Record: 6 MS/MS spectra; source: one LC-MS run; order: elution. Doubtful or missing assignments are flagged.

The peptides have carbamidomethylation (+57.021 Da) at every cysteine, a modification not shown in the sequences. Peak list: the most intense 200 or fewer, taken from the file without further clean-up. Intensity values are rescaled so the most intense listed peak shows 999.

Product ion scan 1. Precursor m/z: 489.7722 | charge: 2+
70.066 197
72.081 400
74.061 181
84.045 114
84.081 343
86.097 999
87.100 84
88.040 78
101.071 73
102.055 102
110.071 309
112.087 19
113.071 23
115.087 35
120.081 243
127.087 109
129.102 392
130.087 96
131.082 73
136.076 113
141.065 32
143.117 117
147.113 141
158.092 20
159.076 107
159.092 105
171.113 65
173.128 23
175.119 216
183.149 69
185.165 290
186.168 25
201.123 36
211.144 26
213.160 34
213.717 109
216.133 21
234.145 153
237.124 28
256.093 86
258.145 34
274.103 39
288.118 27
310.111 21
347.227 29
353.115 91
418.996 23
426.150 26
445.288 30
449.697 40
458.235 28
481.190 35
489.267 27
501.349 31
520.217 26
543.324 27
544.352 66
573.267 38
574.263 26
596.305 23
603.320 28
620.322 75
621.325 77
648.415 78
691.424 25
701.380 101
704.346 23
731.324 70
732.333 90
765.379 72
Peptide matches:
1. TGEFVVK[Carbamyl]R - likely
What each peak is:
immonium V 72.081
immonium F 120.081
y1 175.119
a1 74.061
immonium E-H2O 84.045
b2 159.076
immonium E 102.055
a2 131.082
y4 544.352
b2-H2O 141.065
y3 445.288
b3 288.118
y5 691.424
y1-NH3 158.092
immonium R-NH3 112.087

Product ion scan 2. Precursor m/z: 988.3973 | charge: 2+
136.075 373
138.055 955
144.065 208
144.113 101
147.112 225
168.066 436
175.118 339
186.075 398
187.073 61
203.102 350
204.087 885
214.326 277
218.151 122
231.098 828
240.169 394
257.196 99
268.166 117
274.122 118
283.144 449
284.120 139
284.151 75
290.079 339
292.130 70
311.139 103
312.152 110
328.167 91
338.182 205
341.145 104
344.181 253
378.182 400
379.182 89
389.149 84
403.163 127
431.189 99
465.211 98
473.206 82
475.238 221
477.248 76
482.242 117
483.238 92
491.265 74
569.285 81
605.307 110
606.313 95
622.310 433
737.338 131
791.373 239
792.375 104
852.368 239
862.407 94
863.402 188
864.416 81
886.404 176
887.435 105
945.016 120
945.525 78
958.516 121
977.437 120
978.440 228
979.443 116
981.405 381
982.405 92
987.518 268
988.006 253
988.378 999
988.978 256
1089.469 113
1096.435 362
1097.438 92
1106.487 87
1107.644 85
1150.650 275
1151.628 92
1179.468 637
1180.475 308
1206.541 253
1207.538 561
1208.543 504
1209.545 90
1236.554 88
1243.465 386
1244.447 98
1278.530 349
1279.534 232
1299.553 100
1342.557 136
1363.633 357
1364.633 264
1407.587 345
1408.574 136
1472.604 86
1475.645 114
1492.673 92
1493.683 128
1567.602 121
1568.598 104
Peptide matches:
1. TELCEVM[Oxidation]DEDDFHYR selected as M+1 - near certain
Organism: Dreissena polymorpha
What each peak is:
b2 231.098
y9-CH4SO 1179.468
y4 622.310
y9 1243.465
y7 981.405
immonium Y 136.075
y8 1096.435
a2 203.102
y11-CH4SO 1407.587
y1 175.118
y9-CH4SO iso1 1180.475
b3 344.181
y6 852.368
y3 475.238
y2 338.182
y10 1342.557
y5 737.338
int(ELC) 403.163
y8 iso1 1097.438
y7 iso1 982.405
int(CEV) 389.149

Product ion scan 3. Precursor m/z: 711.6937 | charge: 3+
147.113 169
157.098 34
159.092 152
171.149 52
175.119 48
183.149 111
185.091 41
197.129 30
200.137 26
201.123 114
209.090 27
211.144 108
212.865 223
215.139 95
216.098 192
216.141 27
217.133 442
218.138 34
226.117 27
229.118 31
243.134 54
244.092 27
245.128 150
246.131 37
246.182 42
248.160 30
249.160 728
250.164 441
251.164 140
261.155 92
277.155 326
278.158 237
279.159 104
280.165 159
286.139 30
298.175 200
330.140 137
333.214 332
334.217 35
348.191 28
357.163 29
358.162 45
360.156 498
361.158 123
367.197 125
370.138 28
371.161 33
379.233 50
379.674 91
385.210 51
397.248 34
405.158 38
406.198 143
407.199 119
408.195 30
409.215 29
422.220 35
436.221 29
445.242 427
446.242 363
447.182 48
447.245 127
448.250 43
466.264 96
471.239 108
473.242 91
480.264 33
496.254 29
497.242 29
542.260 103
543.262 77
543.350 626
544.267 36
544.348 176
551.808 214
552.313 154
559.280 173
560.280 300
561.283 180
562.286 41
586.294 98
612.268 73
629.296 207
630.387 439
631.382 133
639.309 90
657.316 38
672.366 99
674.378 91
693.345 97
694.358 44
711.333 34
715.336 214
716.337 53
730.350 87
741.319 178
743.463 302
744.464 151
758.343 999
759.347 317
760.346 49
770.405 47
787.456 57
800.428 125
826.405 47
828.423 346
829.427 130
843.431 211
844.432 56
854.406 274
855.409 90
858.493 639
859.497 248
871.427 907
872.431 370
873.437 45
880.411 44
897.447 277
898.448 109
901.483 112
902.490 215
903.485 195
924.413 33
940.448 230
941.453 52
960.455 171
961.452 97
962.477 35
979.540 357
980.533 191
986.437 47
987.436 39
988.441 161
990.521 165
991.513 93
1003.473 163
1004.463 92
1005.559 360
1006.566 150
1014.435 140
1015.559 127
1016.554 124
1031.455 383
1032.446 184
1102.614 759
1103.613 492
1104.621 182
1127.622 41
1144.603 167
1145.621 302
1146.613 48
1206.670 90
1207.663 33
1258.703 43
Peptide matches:
1. K[Carbamyl]ARDDELCPFDISPISVK - very likely
Organism: Dreissena polymorpha
What each peak is:
b6 758.343
b7 871.427
y10 1102.614
y8 858.493
y5 543.350
int(PFD) 360.156
y10 iso1 1103.613
int(PF-CO) 217.133
y6 630.387
b8 1031.455
b7 iso1 872.431
y9 1005.559
y3 333.214
b6 iso1 759.347
y7 743.463
b7-NH3 854.406
y8 iso1 859.497
y10(2+) 551.808
a7 843.431
b5 629.296
int(ISP) 298.175
y10 iso2 1104.621
b6-NH3 741.319
y5 iso1 544.348
y1 147.113
int(ISP-H2O) 280.165
y10(2+) iso1 552.313
y7 iso1 744.464
int(PF) 245.128
y9 iso1 1006.566
b8-NH3 1014.435
int(PFD) iso1 361.158
int(IS) 201.123
int(PI-CO) 183.149
int(PI) 211.144
y4-NH3(2+) 215.139
b6(2+) 379.674
int(PFDI) 473.242
b7-NH3 iso1 855.409
a6 730.350
b5-NH3 612.268
a7 iso1 844.432
int(EL) 243.134
int(SPIS) 385.210
b6 iso2 760.346
int(DEL) 358.162
b7 iso2 873.437
y2 246.182
int(SP) 185.091
int(CPF) 405.158
int(PF) iso1 246.131
y3 iso1 334.217
int(PF-CO) iso1 218.138
int(SP-CO) 157.098
b6-NH3(2+) 371.161
int(DI) 229.118
b4-NH3 497.242
b7(2+) 436.221
b2-NH3 226.117

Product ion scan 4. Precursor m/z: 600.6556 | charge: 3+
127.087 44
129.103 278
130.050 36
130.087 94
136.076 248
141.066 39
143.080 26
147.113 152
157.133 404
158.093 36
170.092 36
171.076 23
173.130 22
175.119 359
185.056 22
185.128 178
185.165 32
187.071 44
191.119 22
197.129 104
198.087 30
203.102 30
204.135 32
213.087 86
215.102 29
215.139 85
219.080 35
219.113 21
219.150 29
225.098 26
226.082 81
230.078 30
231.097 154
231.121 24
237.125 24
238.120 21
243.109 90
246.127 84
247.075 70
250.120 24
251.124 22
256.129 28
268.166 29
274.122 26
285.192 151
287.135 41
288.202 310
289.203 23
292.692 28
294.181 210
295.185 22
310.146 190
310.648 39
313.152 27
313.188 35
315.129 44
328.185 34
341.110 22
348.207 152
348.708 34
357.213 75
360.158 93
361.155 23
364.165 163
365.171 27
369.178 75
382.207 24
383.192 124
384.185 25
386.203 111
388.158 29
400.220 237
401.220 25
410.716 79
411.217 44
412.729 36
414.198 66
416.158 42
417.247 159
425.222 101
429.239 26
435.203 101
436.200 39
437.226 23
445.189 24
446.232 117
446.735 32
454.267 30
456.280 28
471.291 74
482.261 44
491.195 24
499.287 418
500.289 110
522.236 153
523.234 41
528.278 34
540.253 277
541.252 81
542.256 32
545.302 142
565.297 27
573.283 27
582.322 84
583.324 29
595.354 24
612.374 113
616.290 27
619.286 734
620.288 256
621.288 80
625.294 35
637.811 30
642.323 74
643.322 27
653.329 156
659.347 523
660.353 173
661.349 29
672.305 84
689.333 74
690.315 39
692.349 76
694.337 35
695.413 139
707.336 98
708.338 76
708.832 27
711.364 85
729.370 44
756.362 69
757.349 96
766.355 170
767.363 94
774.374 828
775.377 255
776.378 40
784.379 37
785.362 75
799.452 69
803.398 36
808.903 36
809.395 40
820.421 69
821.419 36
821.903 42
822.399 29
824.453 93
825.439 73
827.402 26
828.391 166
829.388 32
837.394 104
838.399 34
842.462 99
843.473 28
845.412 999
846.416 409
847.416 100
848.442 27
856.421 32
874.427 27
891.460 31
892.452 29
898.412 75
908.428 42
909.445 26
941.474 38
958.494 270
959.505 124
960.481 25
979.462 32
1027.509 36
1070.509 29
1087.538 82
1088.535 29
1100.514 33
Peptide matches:
1. IK[Carbamyl]DVITEIADNQEIR - likely
2. [Carbamyl]-IKDVITEIADNQEIR - long shot
Positional isomers that this scan does not fully resolve.
Organism: Dreissena polymorpha
What each peak is, taking the likeliest candidate:
y7 845.412
y6 774.374
y5 659.347
b4 499.287
y7 iso1 846.416
int(IA-CO) 157.133
y1 175.119
y2 288.202
y8 958.494
y6 iso1 775.377
b3 400.220
int(IA) 185.128
y5 iso1 660.353
y7-NH3 828.391
y3 417.247
int(TE) 231.097
b6-H2O(2+) 348.207
b2 285.192
y4 545.302
b6-H2O 695.413
y8 iso1 959.505
b3-NH3 383.192
b5 612.374
int(K[Carbamyl]DV) 386.203
b4 iso1 500.289
int(IT-H2O) 197.129
y7 iso2 847.416
b7 842.462
y6-NH3 757.349
b7-H2O 824.453
int(NQ) 243.109
int(TE-H2O) 213.087
int(IT) 215.139
y9 1087.538
b6(2+) 357.213
y5-NH3 642.323
a4 471.291
b7-NH3 825.439
y6-H2O 756.362
int(IADN) 414.198
b4-NH3 482.261
int(AD) 187.071
int(K[Carbamyl]D) 287.135
y6 iso2 776.378
y8-NH3 941.474
b7-H2O(2+) 412.729
y1-NH3 158.093
y4-NH3 528.278
int(DVI) 328.185
b6-H2O(2+) iso1 348.708
y7-NH3 iso1 829.388
int(TE-CO) 203.102
int(DN) 230.078
y9-NH3 1070.509
int(DV) 215.102
b2-NH3 268.166
y9 iso1 1088.535
b7 iso1 843.473
y5-NH3 iso1 643.322
y7-H2O 827.402
b3 iso1 401.220
b3-H2O 382.207
y2 iso1 289.203

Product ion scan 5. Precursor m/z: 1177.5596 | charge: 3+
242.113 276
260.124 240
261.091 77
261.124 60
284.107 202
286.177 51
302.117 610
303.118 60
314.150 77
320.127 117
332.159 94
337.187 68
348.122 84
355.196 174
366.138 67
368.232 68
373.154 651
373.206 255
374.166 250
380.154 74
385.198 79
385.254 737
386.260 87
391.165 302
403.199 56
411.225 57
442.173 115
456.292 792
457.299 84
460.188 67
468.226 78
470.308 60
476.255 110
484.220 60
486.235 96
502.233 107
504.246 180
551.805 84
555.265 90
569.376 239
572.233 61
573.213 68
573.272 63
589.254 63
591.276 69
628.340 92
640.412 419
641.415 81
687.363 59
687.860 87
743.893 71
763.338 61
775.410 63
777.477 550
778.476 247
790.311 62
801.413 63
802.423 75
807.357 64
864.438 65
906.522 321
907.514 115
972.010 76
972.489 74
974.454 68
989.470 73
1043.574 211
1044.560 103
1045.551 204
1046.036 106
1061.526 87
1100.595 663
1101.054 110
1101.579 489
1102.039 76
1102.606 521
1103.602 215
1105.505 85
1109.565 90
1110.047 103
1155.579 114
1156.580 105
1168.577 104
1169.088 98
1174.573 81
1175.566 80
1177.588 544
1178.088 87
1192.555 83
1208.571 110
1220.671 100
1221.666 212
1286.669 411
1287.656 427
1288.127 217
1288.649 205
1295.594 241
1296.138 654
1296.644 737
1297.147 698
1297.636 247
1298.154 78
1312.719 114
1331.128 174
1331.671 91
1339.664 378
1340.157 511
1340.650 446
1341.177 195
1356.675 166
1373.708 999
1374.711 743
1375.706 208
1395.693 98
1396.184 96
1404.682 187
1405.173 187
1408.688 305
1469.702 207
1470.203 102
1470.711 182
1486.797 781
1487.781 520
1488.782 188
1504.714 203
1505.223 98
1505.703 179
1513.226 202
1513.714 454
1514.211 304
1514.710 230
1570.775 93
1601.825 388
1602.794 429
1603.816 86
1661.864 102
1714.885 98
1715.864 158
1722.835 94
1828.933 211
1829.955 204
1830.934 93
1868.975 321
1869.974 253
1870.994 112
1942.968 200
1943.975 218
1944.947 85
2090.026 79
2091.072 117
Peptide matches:
1. MSTALSMESPFEQFNNLDISWGHEHAIAPLR selected as M+2 - near certain
Organism: Dreissena polymorpha
What each peak is:
y12 1373.708
y4 456.292
y13 1486.797
y12 iso1 1374.711
y3 385.254
y22(2+) iso1 1296.644
y22(2+) iso2 1297.147
y10 1100.595
y22(2+) 1296.138
b4-H2O 373.154
b3-H2O 302.117
y7 777.477
y23(2+) iso1 1340.157
y23(2+) iso2 1340.650
y6 640.412
y11 1286.669
y14 1601.825
y23(2+) 1339.664
y8 906.522
b4 391.165
int(STA-H2O) 242.113
int(STAL) 373.206
y7 iso1 778.476
int(STA) 260.124
y5 569.376
y17 iso1 1943.975
y9 1043.574
y16 1828.933
y12 iso2 1375.706
y25(2+) 1469.702
y18(2+) 1045.551
y26-NH3(2+) 1504.714
y26(2+) 1513.226
y17 1942.968
y25(2+) iso2 1470.711
b5 504.246
y23-NH3(2+) 1331.128
y12-NH3 1356.675
b3 320.127
y19-NH3(2+) 1101.054
a5 476.255
int(PFEQ) 502.233
y25(2+) iso1 1470.203
y24-NH3(2+) 1395.693
y15 1714.885
y26-NH3(2+) iso1 1505.223
y24-NH3(2+) iso1 1396.184
b5-H2O 486.235
int(SPF) 332.159
y19(2+) 1109.565
y12(2+) iso1 687.860
y3 iso1 386.260
int(SME) 348.122
y4 iso1 457.299
y6 iso1 641.415
y18 2090.026
int(ME) 261.091
int(SPF-H2O) 314.150
y17(2+) 972.010
y13(2+) 743.893
b6 591.276
y3-NH3 368.232
y14(2+) 801.413
b6-H2O 573.272
int(PFEQFN) 763.338
b3-H2O iso1 303.118
y12(2+) 687.363
int(ALSM) 403.199
int(TAL) 286.177

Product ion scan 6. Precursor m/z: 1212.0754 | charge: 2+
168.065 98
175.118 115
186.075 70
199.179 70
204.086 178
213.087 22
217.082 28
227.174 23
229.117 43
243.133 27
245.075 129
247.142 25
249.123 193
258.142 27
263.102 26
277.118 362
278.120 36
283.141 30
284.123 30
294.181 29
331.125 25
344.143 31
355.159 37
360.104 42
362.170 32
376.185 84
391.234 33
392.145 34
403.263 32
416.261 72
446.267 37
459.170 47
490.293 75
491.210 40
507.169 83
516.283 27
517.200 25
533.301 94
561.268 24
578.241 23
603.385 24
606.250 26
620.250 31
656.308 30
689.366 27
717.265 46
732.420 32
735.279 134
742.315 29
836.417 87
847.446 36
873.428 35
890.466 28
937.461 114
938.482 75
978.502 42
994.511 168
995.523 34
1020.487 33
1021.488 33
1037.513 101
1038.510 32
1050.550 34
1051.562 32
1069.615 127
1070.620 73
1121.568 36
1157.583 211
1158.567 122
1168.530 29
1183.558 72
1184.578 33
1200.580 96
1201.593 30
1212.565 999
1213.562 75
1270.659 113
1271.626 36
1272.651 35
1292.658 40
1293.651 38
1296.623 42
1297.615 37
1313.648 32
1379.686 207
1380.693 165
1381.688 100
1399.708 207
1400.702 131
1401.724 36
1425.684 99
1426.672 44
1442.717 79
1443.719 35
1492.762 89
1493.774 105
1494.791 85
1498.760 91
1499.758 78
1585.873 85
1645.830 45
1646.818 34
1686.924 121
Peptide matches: no confident match

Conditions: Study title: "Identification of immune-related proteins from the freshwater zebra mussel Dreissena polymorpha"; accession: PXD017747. The origin of the sample is Dreissena polymorpha. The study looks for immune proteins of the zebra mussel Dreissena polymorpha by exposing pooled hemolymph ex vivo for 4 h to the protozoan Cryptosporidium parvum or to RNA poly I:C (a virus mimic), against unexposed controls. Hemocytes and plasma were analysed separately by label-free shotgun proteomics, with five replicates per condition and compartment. Proteins were subjected to digestion with trypsin. Source instrument: Q Exactive HF.